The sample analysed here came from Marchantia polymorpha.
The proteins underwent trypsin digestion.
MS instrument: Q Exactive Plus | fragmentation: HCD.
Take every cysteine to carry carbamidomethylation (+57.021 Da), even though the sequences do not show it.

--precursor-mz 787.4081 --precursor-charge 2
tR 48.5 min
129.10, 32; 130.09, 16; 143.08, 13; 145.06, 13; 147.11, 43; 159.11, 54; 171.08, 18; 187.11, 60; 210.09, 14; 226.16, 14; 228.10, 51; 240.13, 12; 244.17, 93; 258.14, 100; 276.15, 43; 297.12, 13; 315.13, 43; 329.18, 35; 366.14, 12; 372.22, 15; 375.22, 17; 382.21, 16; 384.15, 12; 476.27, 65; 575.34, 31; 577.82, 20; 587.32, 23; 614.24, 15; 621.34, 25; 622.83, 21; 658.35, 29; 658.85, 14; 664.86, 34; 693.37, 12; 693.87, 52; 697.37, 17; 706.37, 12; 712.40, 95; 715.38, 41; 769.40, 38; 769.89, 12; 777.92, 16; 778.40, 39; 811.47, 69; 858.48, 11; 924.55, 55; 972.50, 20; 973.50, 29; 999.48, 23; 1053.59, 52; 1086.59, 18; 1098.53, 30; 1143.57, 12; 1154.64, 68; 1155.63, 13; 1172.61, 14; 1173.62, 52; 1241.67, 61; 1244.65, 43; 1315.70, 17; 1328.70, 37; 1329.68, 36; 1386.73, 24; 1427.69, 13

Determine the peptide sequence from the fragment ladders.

The precursor appears at m/z 787.4081 with charge 2+; its neutral mass is 1572.802 Da.

y fragments, read from the C-terminus, starting with one water and one proton (19.018):
y1 147.11: +128.09 = K
y2 276.15: +129.04 = E
y3 375.22: +99.07 = V
y4 476.27: +101.05 = T
y5 575.34: +99.07 = V
y6 712.40: +137.06 = H
y7 811.47: +99.07 = V
y8 924.55: +113.08 = L/I
y9 1053.59: +129.04 = E
y10 1154.64: +101.05 = T
y11 1241.67: +87.03 = S
y12 1328.70: +87.03 = S
Last y ion to whole peptide (MH+): 245.11 = an unassigned stretch

Beginning at a proton (1.007), read the b ions from the N-terminus:
b2 145.06: +144.05 = a mass that would fit G + S
b? 1098.53: +953.47 = an unassigned stretch
b? 1427.69: +329.16 = an unassigned stretch
Spacing between the final b ion and MH+ minus water: 128.11 = K

Between the cleavages of b 145.06 and y 1328.70, by the precursor mass: 101.06 = T

Combined: (144.05 Da)TSSTELVHVTVEK. These steps give only the mass of each gap. Each L may be isoleucine.

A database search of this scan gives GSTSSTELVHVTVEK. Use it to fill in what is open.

GS weighs 144.053, for the gap of 144.05.
Its calculated mass is 1572.800 Da, and the precursor gives 1572.802.

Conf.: 0.99
Assigned peaks: 258.14 (y2-H2O), 712.40 (y6), 811.47 (y7), 1154.64 (y10), 476.27 (y4), 1241.67 (y11), 924.55 (y8), 1053.59 (y9), 228.10 (b3-H2O), 276.15 (y2), 147.11 (y1), 315.13 (b4-H2O), 715.38 (y13²⁺), 778.40 (precursor-H2O²⁺), 1328.70 (y12), 664.86 (y12²⁺), 129.10 (y1-H2O), 575.34 (y5), 1098.53 (b11), 621.34 (y11²⁺), 577.82 (y10²⁺), 375.22 (y3), 130.09 (y1-NH3), 145.06 (b2), 1427.69 (b14), 706.37 (y13-H2O²⁺)
Likely interfering peptide: SVAAASLDEDKLQPK [z=2] - 187.11 (b2), 244.17 (y2), 329.18 (b4), 372.22 (y3), 972.50 (y8), 1172.61 (y10)